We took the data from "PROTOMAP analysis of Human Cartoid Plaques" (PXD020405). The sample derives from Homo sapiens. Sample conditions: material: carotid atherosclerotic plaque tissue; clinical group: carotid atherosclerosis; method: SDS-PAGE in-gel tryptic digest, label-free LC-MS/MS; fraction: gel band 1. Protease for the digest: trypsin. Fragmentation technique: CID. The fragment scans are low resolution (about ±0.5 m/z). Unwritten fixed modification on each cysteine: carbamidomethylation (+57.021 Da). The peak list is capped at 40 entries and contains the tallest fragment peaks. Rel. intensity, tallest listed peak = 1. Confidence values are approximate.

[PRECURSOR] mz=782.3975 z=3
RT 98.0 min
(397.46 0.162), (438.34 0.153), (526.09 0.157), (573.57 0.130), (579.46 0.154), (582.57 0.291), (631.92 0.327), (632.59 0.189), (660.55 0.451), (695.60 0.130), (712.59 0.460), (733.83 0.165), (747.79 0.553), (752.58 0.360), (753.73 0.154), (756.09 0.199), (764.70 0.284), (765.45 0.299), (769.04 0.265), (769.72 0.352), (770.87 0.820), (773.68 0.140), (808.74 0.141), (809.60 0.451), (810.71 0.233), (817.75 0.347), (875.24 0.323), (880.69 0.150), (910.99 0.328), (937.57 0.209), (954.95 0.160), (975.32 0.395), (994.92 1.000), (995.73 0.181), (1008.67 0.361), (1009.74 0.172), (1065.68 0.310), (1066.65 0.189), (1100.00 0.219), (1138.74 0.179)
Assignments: no ion series assigned
Best hit: no peptide assigned